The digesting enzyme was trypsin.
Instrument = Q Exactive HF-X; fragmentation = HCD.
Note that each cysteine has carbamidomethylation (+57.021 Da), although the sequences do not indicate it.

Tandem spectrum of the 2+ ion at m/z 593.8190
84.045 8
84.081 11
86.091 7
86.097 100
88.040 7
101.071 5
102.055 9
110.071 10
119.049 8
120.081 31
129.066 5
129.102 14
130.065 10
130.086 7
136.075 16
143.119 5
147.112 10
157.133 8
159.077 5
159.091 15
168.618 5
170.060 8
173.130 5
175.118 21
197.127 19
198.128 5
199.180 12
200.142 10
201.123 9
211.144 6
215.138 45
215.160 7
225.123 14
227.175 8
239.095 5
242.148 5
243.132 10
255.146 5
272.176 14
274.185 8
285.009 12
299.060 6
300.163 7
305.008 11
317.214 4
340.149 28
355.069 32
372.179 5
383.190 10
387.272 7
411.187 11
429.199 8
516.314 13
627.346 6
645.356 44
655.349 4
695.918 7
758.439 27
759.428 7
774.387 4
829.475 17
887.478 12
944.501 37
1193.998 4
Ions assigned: 175.118: y1 +R, 274.185: y2 +V, 387.272: y3 +I, 516.314: y4 +E, 645.356: y5 +E, 758.439: y6 +L, 829.475: y7 +A, 944.501: y8 +D, 243.132: b2 +EL, 429.199: b4 +DA, 627.346: y5-H2O, 225.123: b2-H2O, 340.149: b3-H2O, 411.187: b4-H2O, 102.055: a1, 215.138: a2, 84.045: immonium E-H2O, 86.097: immonium L/I, 88.040: immonium D
Likeliest peptide: ELDALEEIVR
Estimated confidence: very high, 99%
Modifications: none; Formula: C51H87N13O19; Theoretical neutral mass: 1185.6241 Da; Mass error: -0.6 ppm; Cleavages seen: 8 of 9; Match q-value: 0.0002; Neutral mass: 1185.623 Da; Order taken from the database: E1-L2